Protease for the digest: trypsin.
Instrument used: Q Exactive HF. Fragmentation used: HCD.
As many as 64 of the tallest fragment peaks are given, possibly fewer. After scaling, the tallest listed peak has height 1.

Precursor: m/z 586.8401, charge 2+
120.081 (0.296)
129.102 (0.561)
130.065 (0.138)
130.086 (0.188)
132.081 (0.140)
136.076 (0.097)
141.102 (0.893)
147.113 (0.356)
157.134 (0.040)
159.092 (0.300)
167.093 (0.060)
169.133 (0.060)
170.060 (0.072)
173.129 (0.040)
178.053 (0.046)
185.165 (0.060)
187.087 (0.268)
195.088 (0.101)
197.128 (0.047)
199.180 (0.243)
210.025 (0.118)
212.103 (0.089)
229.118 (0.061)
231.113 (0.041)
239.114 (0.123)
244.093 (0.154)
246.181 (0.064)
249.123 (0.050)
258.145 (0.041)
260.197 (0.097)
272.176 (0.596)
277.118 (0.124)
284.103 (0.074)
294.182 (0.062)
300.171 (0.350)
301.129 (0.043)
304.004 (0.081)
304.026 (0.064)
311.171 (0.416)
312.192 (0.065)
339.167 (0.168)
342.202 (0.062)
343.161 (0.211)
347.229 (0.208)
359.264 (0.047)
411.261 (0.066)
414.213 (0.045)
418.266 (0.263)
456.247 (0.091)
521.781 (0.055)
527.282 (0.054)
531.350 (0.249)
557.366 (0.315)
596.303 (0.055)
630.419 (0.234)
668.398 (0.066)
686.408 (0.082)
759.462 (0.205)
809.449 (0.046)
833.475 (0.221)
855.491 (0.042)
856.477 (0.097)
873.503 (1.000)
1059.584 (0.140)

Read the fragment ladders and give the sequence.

The 2+ precursor at m/z 586.8401 corresponds to a neutral mass of 1171.666 Da.

y ladder, read from the C-terminal end, beginning with water plus a proton (19.018):
y1 147.113: +128.095 = K
y2 260.197: +113.084 = L/I
y3 347.229: +87.032 = S
y4 418.266: +71.037 = A
y5 531.350: +113.084 = L/I
y6 630.419: +99.069 = V
y7 759.462: +129.043 = E
y8 873.503: +114.041 = N
y9 1059.584: +186.081 = W
Difference between MH+ and the last y ion: 113.09 = L/I

b ions, from the N-terminus, starting at a proton (1.007):
b2 300.171: +299.164 = a gap, perhaps L/I + W
b3 414.213: +114.042 = N

The peptide that matches is LWNEVLASLK, with a calculated mass of 1171.660 Da. Note that the steps do not separate L from I.

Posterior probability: 99%
Assigned peaks: y1-H2O+ = 129.10, y1-NH3+ = 130.09, y1+ = 147.11, imm(W) = 159.09, int. EV = 229.12, int. NE = 244.09, y2+ = 260.20, a2+ = 272.18, b2+ = 300.17, int. WN = 301.13, int. EVL = 342.20, int. NEV = 343.16, y3+ = 347.23, b3+ = 414.21, y4+ = 418.27, int. NEVL = 456.25, y9-NH3++ = 521.78, y5+ = 531.35, y6+ = 630.42, y7+ = 759.46, y8-H2O+ = 855.49, y8-NH3+ = 856.48, y8+ = 873.50, y9+ = 1059.58